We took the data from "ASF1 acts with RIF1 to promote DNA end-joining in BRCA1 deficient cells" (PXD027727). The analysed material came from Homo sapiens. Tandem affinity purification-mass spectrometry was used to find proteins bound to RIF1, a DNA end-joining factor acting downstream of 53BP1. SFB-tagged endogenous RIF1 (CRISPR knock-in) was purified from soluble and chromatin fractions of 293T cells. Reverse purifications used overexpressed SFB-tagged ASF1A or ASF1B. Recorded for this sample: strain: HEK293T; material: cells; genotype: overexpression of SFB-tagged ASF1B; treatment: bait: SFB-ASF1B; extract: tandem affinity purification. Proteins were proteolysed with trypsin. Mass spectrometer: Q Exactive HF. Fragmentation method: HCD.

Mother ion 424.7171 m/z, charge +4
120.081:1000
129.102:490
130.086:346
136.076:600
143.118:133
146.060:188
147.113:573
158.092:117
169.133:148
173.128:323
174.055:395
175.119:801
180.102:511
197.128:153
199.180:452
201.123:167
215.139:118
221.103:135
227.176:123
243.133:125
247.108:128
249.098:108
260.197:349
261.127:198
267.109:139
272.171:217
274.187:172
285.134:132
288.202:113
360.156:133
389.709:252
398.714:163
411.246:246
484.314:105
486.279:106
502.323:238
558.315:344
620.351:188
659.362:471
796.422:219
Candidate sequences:
* IM[Oxidation]YTVFEHTFHVR - high, 99%
PTMs: oxidation on M2 | Formula: C79H114N20O20S | Theoretical neutral mass: 1694.8239 Da | Intensity explained: 51% | Bond coverage: 7 of 12 | Order taken from the database: I1-M2, Y3-E7
Ions assigned:
  120.081 imm(F)
  175.119 y(1)
  136.076 imm(Y)
  659.362 y(5)
  558.315 y(4)
  173.128 int(TV-CO)
  389.709 y(6)-H2O(2+)
  411.246 y(3)
  796.422 y(6)
  261.127 b(2)
  274.187 y(2)
  201.123 int(TV)
  398.714 y(6)(2+)
  197.128 b(2)-CH4SO
  267.109 int(EH)
  285.134 int(FH)
  158.092 y(1)-NH3
  249.098 int(EH-H2O)